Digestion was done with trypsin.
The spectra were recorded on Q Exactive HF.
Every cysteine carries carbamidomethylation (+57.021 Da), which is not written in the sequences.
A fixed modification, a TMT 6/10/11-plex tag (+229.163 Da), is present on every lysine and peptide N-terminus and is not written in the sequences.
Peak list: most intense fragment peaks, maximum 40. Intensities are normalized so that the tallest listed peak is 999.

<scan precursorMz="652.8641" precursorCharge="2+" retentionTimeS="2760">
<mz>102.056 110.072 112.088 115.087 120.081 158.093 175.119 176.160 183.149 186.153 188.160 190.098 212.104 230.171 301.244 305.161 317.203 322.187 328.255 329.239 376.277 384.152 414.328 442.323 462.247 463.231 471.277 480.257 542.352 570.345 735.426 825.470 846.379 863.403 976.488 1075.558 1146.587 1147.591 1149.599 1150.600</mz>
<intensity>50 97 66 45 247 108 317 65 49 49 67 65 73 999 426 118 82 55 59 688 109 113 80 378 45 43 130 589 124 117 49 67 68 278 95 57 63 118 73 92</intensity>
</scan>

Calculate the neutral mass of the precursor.
1303.714 Da, found by subtracting 1.00728 from the m/z and multiplying the difference by 2.

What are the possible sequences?
VIPNGDGTFR
Est. probability: 99%

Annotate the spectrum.
230.171 is cleaved tag, 329.239 is b1, 480.257 is y4, 301.244 is a1, 442.323 is b2, 175.119 is y1, 863.403 is y8, 120.081 is imm. F, 305.161 is y2-NH3, 384.152 is internal PNGD, 158.093 is y1-NH3, 976.488 is y9, 414.328 is a2, 212.104 is internal PN, 846.379 is y8-NH3, 825.470 is b6, 112.088 is imm. R-NH3, 322.187 is y2, 462.247 is y4-H2O, 463.231 is y4-NH3

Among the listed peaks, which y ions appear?
y1, y2, y4, y8 and y9.

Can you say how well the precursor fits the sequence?
Using the theoretical m/z of 652.8616, one obtains an error of +3.8 ppm.

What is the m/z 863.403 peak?
Assignment for m/z 863.403: y8, i.e. the last 8 residues (PNGDGTFR), charge 1+.

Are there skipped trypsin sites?
No missed cleavages.